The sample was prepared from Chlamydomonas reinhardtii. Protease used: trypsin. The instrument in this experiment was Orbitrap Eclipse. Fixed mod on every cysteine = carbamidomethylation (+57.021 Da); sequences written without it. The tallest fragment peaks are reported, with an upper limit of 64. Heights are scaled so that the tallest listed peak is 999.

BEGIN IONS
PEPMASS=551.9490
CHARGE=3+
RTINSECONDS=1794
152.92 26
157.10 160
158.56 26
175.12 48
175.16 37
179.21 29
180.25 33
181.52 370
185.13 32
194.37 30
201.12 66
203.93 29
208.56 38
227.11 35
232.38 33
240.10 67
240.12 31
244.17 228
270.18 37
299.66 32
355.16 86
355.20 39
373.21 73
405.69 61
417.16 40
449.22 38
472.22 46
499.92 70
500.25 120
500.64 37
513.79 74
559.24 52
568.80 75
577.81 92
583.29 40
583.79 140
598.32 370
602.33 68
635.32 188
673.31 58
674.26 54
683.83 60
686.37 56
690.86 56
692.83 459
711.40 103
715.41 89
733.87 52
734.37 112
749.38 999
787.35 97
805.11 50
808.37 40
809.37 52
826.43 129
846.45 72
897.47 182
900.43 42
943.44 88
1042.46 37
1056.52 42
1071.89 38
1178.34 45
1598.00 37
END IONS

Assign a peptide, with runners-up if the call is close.
GVIDDEKADLPQEPK
How sure: 0.99

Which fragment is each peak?
157.10,b2
244.17,y2
270.18,b3
299.66,y5 2+
355.16,int PQE
355.20,y3-H2O
373.21,y3
472.22,b9 2+
499.92,y13 3+
500.25,y13 3+ 13C
568.80,y10-H2O 2+
577.81,y10 2+
598.32,y5
635.32,y11 2+
683.83,y12-H2O 2+
692.83,y12 2+
711.40,y6
749.38,y13 2+
826.43,y7
897.47,y8
943.44,b9
1056.52,b10